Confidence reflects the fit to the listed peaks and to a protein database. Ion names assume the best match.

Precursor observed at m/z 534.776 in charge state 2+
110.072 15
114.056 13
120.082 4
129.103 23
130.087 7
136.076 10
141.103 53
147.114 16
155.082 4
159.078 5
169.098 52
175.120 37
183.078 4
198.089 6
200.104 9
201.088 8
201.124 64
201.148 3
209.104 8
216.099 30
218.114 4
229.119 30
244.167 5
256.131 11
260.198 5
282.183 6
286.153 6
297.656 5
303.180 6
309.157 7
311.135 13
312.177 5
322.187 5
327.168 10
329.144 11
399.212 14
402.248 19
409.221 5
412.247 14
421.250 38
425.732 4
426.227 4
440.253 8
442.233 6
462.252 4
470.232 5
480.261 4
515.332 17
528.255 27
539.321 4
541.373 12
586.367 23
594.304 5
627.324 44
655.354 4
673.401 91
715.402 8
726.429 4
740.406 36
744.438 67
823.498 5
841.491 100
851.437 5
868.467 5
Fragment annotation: 110.072: imm. H, 114.056: b1, 175.120: y1, 183.078: b2-H2O, 201.088: b2, 311.135: b3-H2O, 312.177: y2, 329.144: b3, 399.212: y3, 425.732: y7-H2O 2+, 426.227: y7-NH3 2+, 442.233: b4, 528.255: y4, 627.324: y5, 740.406: y6, 851.437: y7-NH3, 868.467: y7
Plausible peptides:
1. (ac)-ASQLVESHR	confident
PTMs: acetylation on the N-terminus | Cleavages seen: 8 of 8 | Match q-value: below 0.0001
Probable second peptide in the scan: VEPASAIVQR/2 at m/z 535.30, with 229.119: b2, 303.180: y2, 402.248: y3, 515.332: y4, 586.367: y5, 673.401: y6, 744.438: y7, 841.491: y8

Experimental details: Protease used: trypsin. Fragmentation mode: HCD.